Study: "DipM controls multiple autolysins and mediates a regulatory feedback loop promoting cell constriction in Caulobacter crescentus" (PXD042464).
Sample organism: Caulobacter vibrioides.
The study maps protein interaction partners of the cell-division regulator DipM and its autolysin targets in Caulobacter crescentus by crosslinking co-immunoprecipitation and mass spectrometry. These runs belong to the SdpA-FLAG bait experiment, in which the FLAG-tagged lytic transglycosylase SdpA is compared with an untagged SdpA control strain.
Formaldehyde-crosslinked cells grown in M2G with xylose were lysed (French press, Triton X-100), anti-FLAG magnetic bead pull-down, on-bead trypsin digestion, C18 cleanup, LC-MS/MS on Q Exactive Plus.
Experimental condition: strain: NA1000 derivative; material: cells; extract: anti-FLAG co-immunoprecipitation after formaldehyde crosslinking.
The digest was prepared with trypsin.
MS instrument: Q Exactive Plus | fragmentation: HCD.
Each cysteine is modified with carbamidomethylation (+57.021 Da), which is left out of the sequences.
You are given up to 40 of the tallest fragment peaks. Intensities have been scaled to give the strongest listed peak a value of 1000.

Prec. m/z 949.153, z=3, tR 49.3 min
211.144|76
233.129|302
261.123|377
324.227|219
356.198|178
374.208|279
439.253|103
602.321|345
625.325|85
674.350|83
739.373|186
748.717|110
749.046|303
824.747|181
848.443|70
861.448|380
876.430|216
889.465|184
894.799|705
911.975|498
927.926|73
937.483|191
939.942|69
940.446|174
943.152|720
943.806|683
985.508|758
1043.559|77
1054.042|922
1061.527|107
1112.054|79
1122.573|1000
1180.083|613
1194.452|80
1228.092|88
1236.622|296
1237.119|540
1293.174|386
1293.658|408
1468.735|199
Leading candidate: YPLLDHHFTPRPGAAETAFVYSISR [0.98]
Molecular formula: C132H193N35O36 | Matched intensity: 80% | Backbone bonds with an ion: 13 of 24 | Protein match: Soluble lytic murein transglycosylase SdpA (sdpA, A0A0H3C7P1) | Residues: 513-537 | Taxon: Caulobacter vibrioides | Measured neutral mass: 2844.437 Da | Order taken from the database: P10-R11, P12-E16, T17-F19, Y21-R25
Interpreted peaks: 211.144 (internal-PL); 233.129 (a2); 261.123 (b2); 324.227 (internal-PLL); 356.198 (b3-H2O); 374.208 (b3); 439.253 (internal-PLLD); 602.321 (b5); 625.325 (y5); 739.373 (b6); 824.747 (y22+++); 848.443 (a7); 861.448 (y16++); 876.430 (b7); 894.799 (y24+++); 911.975 (y17++); 943.152 (precursor-H2O+++); 985.508 (y18++); 1043.559 (y9); 1054.042 (y19++); 1061.527 (b19++); 1122.573 (y20++); 1180.083 (y21++); 1228.092 (y22-NH3++); 1236.622 (y22++); 1237.119 (y22++ iso1); 1293.174 (y23++); 1468.735 (y14)